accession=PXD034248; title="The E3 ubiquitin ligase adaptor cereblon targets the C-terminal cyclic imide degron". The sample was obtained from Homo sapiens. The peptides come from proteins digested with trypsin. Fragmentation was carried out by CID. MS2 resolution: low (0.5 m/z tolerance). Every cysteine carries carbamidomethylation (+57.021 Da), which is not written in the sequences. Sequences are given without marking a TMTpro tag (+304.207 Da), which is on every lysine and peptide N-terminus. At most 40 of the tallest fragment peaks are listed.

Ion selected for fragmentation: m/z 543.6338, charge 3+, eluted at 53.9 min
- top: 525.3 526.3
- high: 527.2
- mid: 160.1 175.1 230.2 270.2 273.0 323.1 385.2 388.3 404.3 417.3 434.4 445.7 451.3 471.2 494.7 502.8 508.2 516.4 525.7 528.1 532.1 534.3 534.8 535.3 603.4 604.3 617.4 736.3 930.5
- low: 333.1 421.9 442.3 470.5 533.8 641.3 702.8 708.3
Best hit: not identified